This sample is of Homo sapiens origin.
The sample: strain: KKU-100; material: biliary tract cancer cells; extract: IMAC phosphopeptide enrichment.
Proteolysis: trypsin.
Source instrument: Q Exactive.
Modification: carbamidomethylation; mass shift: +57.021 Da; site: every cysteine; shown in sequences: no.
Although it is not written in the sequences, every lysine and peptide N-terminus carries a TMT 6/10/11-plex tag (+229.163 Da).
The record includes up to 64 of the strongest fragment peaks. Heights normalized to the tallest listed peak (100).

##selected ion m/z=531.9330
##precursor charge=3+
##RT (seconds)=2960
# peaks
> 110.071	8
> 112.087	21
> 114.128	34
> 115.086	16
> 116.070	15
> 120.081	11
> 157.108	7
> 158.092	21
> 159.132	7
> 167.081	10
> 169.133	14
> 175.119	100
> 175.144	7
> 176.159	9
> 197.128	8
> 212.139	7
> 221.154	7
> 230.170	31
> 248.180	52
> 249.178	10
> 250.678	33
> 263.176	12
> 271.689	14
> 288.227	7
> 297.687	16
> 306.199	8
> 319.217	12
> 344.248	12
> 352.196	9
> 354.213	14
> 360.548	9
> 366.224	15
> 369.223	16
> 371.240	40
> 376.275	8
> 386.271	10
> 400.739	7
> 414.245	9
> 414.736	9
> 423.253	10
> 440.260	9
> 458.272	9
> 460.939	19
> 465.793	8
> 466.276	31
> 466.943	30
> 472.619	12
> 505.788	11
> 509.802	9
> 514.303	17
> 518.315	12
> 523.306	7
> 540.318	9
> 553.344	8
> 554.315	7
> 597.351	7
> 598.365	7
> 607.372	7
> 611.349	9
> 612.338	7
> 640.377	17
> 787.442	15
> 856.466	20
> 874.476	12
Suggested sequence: RRS[Phospho]FSIS[Phospho]PVR
ID confidence: 98%
Also possible: none close
PTMs: phosphorylation on S3 and phosphorylation on S7; Elemental formula: C60[13C]4H111N20[15N]O22P2; Explained intensity: 36%; Backbone bonds with an ion: 4 of 9; Source protein: Protein SON (SON, P18583); Protein positions: 2007-2016; Organism: Homo sapiens; Neutral mass: 1592.777 Da; Residues the ladder does not order: S3-S7, P8-V9
Fragment annotation: imm R-NH3 = 112.09, imm F = 120.08, y1-H2O = 157.11, y1-NH3 = 158.09, y1 = 175.12, cleaved tag = 230.17, b2-NH3²⁺ = 263.18, b2²⁺ = 271.69, b3-H3PO4²⁺ = 306.20, y3-NH3 = 354.21, y3 = 371.24, b1 = 386.27, b5-H3PO4²⁺ = 423.25, y4-H3PO4 = 440.26, y5-H3PO4 = 553.34, y6-H3PO4 = 640.38, y7-H3PO4 = 787.44